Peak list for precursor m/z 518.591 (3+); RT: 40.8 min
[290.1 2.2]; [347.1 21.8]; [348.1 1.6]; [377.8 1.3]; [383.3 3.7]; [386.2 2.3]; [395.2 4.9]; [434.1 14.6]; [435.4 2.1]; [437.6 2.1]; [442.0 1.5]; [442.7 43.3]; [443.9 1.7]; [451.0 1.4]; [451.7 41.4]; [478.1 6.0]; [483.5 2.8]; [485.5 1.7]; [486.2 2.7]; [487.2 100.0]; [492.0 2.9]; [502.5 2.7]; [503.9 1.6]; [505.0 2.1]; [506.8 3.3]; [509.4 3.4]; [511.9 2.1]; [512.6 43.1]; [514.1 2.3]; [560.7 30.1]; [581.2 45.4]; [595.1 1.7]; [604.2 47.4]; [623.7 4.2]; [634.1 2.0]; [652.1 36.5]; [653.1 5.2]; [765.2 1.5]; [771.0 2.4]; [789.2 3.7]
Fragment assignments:
y2: 290.1
y3: 347.1
y4: 434.1
y5: 581.2
y7^2+: 383.3
b6^2+: 395.2
b7^2+: 451.7
b8^2+: 487.2
b9^2+: 560.7
b10^2+: 604.2
b6-H2O^2+: 386.2
b7-H2O^2+: 442.7
b8-H2O^2+: 478.1
b11-H2O^2+: 623.7
parent-H2O^3+: 512.6
Suggested sequence: [TMT6plex]-SAPC[Carbamidomethyl]GSLAFSGDR (very strong)
Molecular formula: C62[13C]4H105N18[15N]O22S
Bonds covered: 6 of 12
Protein: Microtubule-associated protein 1A (Map1a, Q9QYR6)
Position in protein: 2162-2174
Measured neutral mass: 1552.751 Da

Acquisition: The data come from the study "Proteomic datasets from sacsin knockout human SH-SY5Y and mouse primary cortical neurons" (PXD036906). The specimen is from Mus musculus. Protease for the digest: trypsin. Note that fragmentation was by CID. Fragment masses are of low resolution, good to about 0.5 m/z.